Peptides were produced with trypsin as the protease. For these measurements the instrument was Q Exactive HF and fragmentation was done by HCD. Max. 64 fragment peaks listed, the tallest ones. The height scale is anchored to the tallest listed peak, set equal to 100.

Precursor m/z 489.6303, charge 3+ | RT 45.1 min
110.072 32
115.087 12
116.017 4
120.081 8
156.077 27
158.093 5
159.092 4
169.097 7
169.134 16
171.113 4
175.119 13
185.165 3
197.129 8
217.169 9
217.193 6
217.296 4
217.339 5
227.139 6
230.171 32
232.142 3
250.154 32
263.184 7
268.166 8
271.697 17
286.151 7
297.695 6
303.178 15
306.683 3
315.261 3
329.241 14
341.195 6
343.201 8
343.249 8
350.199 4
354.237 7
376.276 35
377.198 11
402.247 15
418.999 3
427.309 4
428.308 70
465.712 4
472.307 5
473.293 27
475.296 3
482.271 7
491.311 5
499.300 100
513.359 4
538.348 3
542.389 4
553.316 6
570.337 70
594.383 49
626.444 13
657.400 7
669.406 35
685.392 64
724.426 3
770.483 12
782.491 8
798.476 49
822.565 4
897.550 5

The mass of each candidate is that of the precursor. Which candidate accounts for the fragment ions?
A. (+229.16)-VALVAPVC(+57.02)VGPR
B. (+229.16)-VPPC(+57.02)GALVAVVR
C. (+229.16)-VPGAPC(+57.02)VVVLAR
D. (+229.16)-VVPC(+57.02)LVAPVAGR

Candidate D: (+229.16)-VVPC(+57.02)LVAPVAGR. Matched b and y ions: 3 for A, 2 for B, 2 for C and 14 for D.

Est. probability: 0.99
Explained peaks: 158.09 -> y1-NH3; 169.10 -> int(AP); 169.13 -> int(VP-CO); 171.11 -> int(VA); 175.12 -> y1; 197.13 -> int(VP); 230.17 -> intact tag; 232.14 -> y2; 250.15 -> y5(2+); 268.17 -> int(VAP); 286.15 -> y3-NH3; 303.18 -> y3; 329.24 -> b1; 402.25 -> y4; 428.31 -> b2; 482.27 -> y5-NH3; 499.30 -> y5; 553.32 -> y6-NH3; 570.34 -> y6; 657.40 -> a4; 669.41 -> y7; 685.39 -> b4; 770.48 -> a5; 782.49 -> y8; 798.48 -> b5; 897.55 -> b6